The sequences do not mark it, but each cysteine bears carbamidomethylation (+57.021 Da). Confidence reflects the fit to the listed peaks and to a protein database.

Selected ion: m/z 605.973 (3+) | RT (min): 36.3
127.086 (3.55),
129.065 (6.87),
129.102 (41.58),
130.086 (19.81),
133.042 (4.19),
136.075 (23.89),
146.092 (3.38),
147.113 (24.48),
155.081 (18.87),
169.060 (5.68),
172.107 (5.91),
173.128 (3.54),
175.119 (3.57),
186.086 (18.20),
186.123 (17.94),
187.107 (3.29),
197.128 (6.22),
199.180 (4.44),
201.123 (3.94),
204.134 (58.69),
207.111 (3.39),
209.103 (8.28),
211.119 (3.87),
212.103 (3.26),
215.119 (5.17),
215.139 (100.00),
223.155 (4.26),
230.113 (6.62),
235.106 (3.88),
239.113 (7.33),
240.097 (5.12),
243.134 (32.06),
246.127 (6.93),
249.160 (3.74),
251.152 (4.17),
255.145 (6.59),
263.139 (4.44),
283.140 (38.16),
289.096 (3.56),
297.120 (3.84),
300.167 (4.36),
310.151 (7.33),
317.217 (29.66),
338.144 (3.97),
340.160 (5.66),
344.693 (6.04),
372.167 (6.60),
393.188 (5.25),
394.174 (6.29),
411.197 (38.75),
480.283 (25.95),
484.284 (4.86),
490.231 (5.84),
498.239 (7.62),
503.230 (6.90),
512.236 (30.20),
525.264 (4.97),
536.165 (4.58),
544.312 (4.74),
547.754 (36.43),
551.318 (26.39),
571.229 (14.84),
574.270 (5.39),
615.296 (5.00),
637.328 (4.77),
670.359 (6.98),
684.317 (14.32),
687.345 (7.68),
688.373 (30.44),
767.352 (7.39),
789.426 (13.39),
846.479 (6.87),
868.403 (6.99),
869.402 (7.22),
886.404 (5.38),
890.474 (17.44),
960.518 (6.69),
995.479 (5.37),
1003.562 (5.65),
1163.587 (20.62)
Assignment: LEPGQQCLTTHAYLGK
Conf.: near certain, 99%
Modified residues: only the fixed ones; Elemental formula: C79H126N22O25S; Bonds covered: 12 of 15; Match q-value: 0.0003; Protein: Lymphocyte antigen 6 complex locus protein G6c (LY6G6C, O95867); Residues: 41-56; Neutral mass: 1814.897 Da; Order not fixed by the main ion series: L1-E2, P3-Q5
Fragment ions: {"147.113": "y1", "204.134": "y2", "317.217": "y3", "480.283": "y4", "551.318": "y5", "688.373": "y6", "344.693": "y6++", "789.426": "y7", "890.474": "y8", "1003.562": "y9", "1163.587": "y10", "243.134": "b2", "525.264": "b5", "129.102": "y1-H2O", "130.086": "y1-NH3", "186.123": "y2-H2O", "187.107": "y2-NH3", "637.328": "y11-H2O++", "215.139": "a2", "127.086": "PG-CO internal", "155.081": "PG internal", "186.086": "GQ internal", "207.111": "AY-CO internal", "209.103": "HA internal", "211.119": "TH-CO internal", "235.106": "AY internal", "239.113": "TH internal", "283.140": "PGQ internal", "289.096": "QC internal", "310.151": "THA internal", "340.160": "TTH internal", "372.167": "HAY internal", "411.197": "PGQQ internal", "503.230": "QCLT internal", "571.229": "PGQQC internal", "684.317": "PGQQCL internal", "133.042": "imm C(cam)", "136.075": "imm Y"}

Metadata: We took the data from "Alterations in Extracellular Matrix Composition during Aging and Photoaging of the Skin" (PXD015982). Species: Homo sapiens. Recorded for this sample: material: skin, inner arm (sun-protected); extract: cellular fraction (NaCl/CHAPS). Proteins were digested with trypsin. Instrument = LTQ Orbitrap Velos.